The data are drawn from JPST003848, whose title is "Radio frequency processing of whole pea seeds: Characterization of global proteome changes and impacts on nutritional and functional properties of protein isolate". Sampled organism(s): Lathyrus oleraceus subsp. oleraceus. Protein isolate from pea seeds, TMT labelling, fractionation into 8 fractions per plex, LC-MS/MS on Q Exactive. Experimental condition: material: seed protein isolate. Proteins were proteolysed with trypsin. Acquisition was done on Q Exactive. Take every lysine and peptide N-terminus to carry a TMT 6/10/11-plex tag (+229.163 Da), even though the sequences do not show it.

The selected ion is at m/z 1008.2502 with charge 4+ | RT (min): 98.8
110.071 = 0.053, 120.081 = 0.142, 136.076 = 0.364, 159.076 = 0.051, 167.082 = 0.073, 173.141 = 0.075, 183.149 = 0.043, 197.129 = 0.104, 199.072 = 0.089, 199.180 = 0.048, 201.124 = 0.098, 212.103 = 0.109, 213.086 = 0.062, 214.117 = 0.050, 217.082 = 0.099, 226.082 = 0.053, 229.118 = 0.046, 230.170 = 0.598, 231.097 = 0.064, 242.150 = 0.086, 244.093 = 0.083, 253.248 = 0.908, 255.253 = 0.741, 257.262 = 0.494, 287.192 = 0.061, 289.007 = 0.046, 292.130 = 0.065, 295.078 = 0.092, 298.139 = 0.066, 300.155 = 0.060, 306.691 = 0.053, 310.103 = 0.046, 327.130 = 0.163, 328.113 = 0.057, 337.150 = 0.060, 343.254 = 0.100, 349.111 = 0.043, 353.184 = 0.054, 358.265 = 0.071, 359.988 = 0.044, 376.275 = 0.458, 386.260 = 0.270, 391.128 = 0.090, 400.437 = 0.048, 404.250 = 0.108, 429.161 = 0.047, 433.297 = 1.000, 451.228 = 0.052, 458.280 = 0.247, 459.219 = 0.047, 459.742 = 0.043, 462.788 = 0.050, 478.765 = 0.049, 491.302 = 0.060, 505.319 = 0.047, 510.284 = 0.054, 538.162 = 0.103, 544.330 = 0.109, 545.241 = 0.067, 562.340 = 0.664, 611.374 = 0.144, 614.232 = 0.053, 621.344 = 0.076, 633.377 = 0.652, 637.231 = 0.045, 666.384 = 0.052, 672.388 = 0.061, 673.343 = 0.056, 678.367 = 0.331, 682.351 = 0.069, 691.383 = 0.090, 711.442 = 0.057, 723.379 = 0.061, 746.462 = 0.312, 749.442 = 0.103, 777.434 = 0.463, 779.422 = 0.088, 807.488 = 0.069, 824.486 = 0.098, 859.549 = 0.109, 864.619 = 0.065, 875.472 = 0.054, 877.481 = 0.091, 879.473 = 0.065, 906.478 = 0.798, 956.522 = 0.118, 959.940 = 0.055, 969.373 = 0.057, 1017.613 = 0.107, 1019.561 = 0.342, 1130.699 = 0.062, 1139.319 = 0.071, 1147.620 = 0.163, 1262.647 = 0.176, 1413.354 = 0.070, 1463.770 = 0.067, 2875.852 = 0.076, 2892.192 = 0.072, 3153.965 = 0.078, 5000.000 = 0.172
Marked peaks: y1 at 376.275 | y2 at 433.297 | y3 at 562.340 | y4 at 633.377 | y5 at 746.462 | y6 at 859.549 | y8 at 1017.613 | y9 at 1130.699 | b1 at 343.254 | b2 at 458.280 | b3 at 621.344 | b4 at 678.367 | b5 at 777.434 | b6 at 906.478 | b7 at 1019.561 | b8 at 1147.620 | b9 at 1262.647 | y1-H2O at 358.265 | y3-H2O at 544.330 | a5 at 749.442 | internal AS at 159.076 | internal DT-H2O at 199.072 | internal TV at 201.124 | internal TE-H2O at 213.086 | internal DT at 217.082 | internal VE at 229.118 | internal TE at 231.097 | internal LQ at 242.150 | internal QD at 244.093 | internal YQ at 292.130 | internal M(+15.99)M(+15.99) at 295.078 | internal M(+15.99)GAD at 391.128 | immonium Y at 136.076 | intact tag at 230.170
Candidates, best first:
* LDYGVELQDTVM(+15.99)M(+15.99)GADYYQTESEIASLLAEGK: confident
Mods: oxidation on M12 and oxidation on M13
Matched intensity: 55%
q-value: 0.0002